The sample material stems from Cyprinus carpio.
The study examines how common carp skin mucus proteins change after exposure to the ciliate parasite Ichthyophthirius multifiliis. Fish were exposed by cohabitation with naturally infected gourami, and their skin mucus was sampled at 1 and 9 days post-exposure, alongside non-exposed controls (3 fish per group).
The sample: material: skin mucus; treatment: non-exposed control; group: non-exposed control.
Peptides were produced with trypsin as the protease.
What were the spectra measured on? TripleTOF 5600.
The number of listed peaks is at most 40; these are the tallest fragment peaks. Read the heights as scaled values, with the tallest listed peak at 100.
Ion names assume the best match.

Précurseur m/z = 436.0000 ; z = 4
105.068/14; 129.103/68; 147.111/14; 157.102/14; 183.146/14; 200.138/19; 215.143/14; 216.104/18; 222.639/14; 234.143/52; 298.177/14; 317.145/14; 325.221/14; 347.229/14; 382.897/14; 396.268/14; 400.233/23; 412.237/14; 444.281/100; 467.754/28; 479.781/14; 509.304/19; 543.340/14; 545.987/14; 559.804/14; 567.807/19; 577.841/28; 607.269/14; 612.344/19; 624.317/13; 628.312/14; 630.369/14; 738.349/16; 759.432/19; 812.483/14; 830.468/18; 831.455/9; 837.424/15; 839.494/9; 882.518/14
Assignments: 147.111 is y1 +K, 234.143 is y2 +S, 347.229 is y3 +L, 444.281 is y4 +P, 543.340 is y5 +V, 759.432 is y7 +ES, 830.468 is y8 +A, 479.781 is y9++ +K, 577.841 is y11++ +PV, 509.304 is y15+++, 317.145 is b3 +SQT, 129.103 is y1-H2O, 298.177 is internal PLS, 325.221 is internal KPV
Top candidate: SQTAAKPVKAESVPLSK
Match confidence: 0.99
Modified residues: none
Chemical formula: C76H133N21O25
Mass error: -4.2 ppm
Intensity explained: 50%
Backbone bonds with an ion: 11 of 16
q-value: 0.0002
Observed mass: 1739.971 Da